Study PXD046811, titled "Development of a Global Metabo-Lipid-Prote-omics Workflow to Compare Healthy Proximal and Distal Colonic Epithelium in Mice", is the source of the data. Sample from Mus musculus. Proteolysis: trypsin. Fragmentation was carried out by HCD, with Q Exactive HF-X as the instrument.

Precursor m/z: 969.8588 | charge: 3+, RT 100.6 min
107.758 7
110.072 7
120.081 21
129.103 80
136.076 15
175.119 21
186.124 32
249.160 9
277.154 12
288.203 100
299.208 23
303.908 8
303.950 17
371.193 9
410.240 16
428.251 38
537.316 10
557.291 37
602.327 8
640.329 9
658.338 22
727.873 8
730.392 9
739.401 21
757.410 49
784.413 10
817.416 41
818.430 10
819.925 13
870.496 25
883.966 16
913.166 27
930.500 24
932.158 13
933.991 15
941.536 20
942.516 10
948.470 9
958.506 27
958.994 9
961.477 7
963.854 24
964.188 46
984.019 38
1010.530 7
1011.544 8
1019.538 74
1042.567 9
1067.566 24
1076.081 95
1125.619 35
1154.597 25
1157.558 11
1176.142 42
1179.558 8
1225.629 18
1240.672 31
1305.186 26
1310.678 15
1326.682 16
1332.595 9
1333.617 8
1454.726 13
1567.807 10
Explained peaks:
m/z 175.119: y1
m/z 288.203: y2
m/z 602.327: y5
m/z 730.392: y6
m/z 817.416: y7
m/z 930.500: y8
m/z 1067.566: y9
m/z 1154.597: y10
m/z 1225.629: y11
m/z 1326.682: y12
m/z 1454.726: y13
m/z 727.873: y13++
m/z 1567.807: y14
m/z 784.413: y14++
m/z 819.925: y15++
m/z 883.966: y16++
m/z 984.019: y18++
m/z 1019.538: y19++
m/z 1076.081: y20++
m/z 1125.619: y21++
m/z 1176.142: y22++
m/z 1240.672: y23++
m/z 1305.186: y24++
m/z 932.158: y26+++
m/z 299.208: b3
m/z 428.251: b4
m/z 557.291: b5
m/z 658.338: b6
m/z 757.410: b7
m/z 870.496: b8
m/z 941.536: b9
m/z 1042.567: b10
m/z 1310.678: b25++
m/z 1010.530: y19-H2O++
m/z 410.240: b4-H2O
m/z 640.329: b6-H2O
m/z 739.401: b7-H2O
m/z 963.854: parent-H2O+++
m/z 964.188: parent-NH3+++
m/z 186.124: GK internal
m/z 110.072: immonium H
Candidates, best first:
1. LGKEETVLATVQALQTASHLSQQADLR - almost certain, 99%
Modifications: none; Calculated monoisotopic mass: 2906.5461 Da; Error: +2.9 ppm; Cleavages seen: 23 of 26; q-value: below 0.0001; Taxon: Mus musculus